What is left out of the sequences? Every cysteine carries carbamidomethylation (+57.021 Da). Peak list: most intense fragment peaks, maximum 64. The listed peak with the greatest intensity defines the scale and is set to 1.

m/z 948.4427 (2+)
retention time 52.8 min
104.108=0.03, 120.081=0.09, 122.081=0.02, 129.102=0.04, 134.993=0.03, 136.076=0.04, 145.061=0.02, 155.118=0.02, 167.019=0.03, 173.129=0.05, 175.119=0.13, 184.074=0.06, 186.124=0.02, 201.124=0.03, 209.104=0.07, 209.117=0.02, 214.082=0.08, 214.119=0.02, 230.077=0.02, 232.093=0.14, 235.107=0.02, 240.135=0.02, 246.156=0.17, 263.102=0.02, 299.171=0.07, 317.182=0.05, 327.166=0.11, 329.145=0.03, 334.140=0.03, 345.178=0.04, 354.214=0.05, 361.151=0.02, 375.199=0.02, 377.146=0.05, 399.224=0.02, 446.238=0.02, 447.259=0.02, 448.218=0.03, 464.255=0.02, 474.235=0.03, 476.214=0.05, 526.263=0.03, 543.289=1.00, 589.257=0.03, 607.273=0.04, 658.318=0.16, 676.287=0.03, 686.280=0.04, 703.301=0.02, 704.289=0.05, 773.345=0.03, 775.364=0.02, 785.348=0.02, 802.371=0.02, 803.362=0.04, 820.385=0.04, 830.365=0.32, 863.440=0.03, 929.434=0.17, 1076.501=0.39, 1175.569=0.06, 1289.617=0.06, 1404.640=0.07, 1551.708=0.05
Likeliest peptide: SGSIFDNVFVGDDPAEAR
Probability: 99%
Modifications: none
Elemental formula: C82H122N22O30
Precursor error: +0.6 ppm
Bonds covered: 16 of 17
Neutral mass: 1894.871 Da
Residues the ladder does not order: S1-G2
Annotation: 120.081 imm. F, 145.061 b2+, 173.129 SI-CO internal, 175.119 y1+, 186.124 NV-CO internal, 201.124 SI internal, 214.082 b3-H2O+, 214.119 NV internal, 230.077 DN internal, 232.093 b3+, 235.107 FD-CO internal, 246.156 y2+, 263.102 FD internal, 317.182 a4+, 327.166 b4-H2O+, 329.145 DNV internal, 345.178 b4+, 375.199 y3+, 377.146 FDN internal, 446.238 y4+, 474.235 b5-H2O+, 476.214 FDNV internal, 526.263 y5-NH3+, 543.289 y5+, 589.257 b6-H2O+, 607.273 b6+, 658.318 y6+, 703.301 b7-H2O+, 704.289 b7-NH3+, 773.345 y7+, 802.371 b8-H2O+, 803.362 b8-NH3+, 820.385 b8+, 830.365 y8+, 929.434 y9+, 1076.501 y10+, 1175.569 y11+, 1289.617 y12+, 1404.640 y13+, 1551.708 y14+

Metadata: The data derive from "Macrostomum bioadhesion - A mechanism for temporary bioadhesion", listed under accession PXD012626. The sample is from Macrostomum lignano. The sample: strain: DV1. Digestion of the proteins employed trypsin. Mass spectrometer Q Exactive, fragmentation HCD.